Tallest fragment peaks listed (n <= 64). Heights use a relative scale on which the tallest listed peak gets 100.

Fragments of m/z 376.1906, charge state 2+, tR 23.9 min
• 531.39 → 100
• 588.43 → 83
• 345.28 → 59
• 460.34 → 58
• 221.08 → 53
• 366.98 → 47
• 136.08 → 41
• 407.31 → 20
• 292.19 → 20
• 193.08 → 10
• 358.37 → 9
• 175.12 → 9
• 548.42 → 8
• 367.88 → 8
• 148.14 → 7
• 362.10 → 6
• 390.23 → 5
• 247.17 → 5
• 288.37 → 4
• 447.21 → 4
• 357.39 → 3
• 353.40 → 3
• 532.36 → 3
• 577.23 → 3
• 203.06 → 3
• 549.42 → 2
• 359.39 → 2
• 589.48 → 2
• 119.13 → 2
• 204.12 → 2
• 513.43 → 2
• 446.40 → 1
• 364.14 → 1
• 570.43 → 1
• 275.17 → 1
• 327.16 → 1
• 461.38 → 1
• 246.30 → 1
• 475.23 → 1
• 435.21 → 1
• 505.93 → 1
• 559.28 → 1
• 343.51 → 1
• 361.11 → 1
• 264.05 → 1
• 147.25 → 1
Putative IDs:
* YGADGLR (confidence 0.99)
PTMs: none
Molecular formula: C32H50N10O11
Calculated mass: 750.3661 Da
Error: +0.8 ppm
Bond coverage: 6 of 6
Order not shown by the fragments: none
Ions assigned:
• 531.39 → 100 (y5)
• 588.43 → 83 (y6)
• 345.28 → 59 (y3)
• 460.34 → 58 (y4)
• 221.08 → 53 (b2)
• 366.98 → 47 (precursor-H2O++)
• 136.08 → 41 (n/a)
• 407.31 → 20 (b4)
• 292.19 → 20 (b3)
• 193.08 → 10 (a2)
• 358.37 → 9 (n/a)
• 175.12 → 9 (y1)
• 548.42 → 8 (n/a)
• 367.88 → 8 (n/a)
• 148.14 → 7 (n/a)
• 362.10 → 6 (n/a)
• 390.23 → 5 (n/a)
• 247.17 → 5 (n/a)
• 288.37 → 4 (y2)
• 447.21 → 4 (n/a)
• 357.39 → 3 (n/a)
• 353.40 → 3 (n/a)
• 532.36 → 3 (y5 13C)
• 577.23 → 3 (b6)
• 203.06 → 3 (b2-H2O)
• 549.42 → 2 (n/a)
• 359.39 → 2 (n/a)
• 589.48 → 2 (y6 13C)
• 119.13 → 2 (n/a)
• 204.12 → 2 (n/a)
• 513.43 → 2 (n/a)
• 446.40 → 1 (n/a)
• 364.14 → 1 (n/a)
• 570.43 → 1 (n/a)
• 275.17 → 1 (n/a)
• 327.16 → 1 (n/a)
• 461.38 → 1 (y4 13C)
• 246.30 → 1 (n/a)
• 475.23 → 1 (n/a)
• 435.21 → 1 (n/a)
• 505.93 → 1 (n/a)
• 559.28 → 1 (n/a)
• 343.51 → 1 (n/a)
• 361.11 → 1 (n/a)
• 264.05 → 1 (n/a)
• 147.25 → 1 (n/a)

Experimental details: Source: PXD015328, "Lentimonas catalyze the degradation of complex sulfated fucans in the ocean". The study examines how the marine verrucomicrobium Lentimonas sp. CC4 degrades complex sulfated fucans from brown algae using a large plasmid carrying many glycoside hydrolases and sulfatases. Proteomes were compared across cultures grown in minimal medium on different carbon sources (iota-carrageenan, galactose, fucose, and sulfated fucans from two algae), in triplicate. Cells harvested mid-exponential, washed, sonicated for soluble proteins; 15 µg separated by SDS-PAGE, lanes cut into ten slices, trypsin in-gel digestion; nanoACQUITY UPLC C18 reversed-phase coupled to LTQ-Orbitrap MS/MS. Recorded for this sample: organism: Lentimonas sp; material: cells; extract: soluble proteins, in-gel tryptic digest. The proteins were cleaved with trypsin. The spectra come from LTQ Orbitrap, and fragmentation was by CID. The fragment scans are low resolution (about ±0.5 m/z).